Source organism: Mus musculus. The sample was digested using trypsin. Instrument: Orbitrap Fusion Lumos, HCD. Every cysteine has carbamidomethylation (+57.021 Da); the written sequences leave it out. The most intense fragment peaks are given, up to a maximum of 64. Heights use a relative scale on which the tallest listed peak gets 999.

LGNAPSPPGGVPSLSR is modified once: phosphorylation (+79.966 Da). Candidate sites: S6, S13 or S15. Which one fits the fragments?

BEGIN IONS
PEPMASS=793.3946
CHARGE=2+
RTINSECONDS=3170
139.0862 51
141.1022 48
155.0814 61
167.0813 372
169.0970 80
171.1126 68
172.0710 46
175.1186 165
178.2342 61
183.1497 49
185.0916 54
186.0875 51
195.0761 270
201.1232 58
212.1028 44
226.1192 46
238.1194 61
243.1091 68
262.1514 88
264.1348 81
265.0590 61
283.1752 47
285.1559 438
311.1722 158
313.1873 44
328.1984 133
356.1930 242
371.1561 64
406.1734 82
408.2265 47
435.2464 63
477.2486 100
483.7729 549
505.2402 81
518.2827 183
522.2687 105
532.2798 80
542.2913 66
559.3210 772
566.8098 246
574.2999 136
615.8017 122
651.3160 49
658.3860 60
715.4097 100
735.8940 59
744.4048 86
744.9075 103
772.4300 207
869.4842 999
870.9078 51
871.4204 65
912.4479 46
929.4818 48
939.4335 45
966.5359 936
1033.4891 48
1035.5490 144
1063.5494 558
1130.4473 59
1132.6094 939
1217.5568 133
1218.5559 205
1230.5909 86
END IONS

S6 accounts for y5 at 559.3210, y9 at 869.4842 and y10 at 966.5359, which S13 cannot do. Evidence: y5 at 559.3210, y9 at 869.4842 and y10 at 966.5359. Fits S6. Does not fit S15. The site of modification is S6; the peptide is LGNAPS(+79.97)PPGGVPSLSR.

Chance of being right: 0.99
Marked peaks:
175.1186,y1
262.1514,y2
559.3210,y5
658.3860,y6
715.4097,y7
772.4300,y8
869.4842,y9
435.2464,y9^2
966.5359,y10
483.7729,y10^2
1230.5909,y12
615.8017,y12^2
651.3160,y13^2
171.1126,b2
285.1559,b3
356.1930,b4
542.2913,y5-NH3
1035.5490,y11-H3PO4
518.2827,y11-H3PO4^2
1132.6094,y12-H3PO4
566.8098,y12-H3PO4^2
522.2687,b6-H3PO4
929.4818,b11-H3PO4
328.1984,a4
744.4048,parent-H3PO4^2
141.1022,int. AP-CO
155.0814,int. PG
167.0813,int. PS-H2O
169.0970,int. AP
172.0710,int. GN
185.0916,int. PS
186.0875,int. NA
201.1232,int. SL
212.1028,int. PGG
243.1091,int. GNA
265.0590,int. PS(+79.97)
311.1722,int. PGGV
408.2265,int. PPGGV
744.9075,parent-H3PO4^2 13C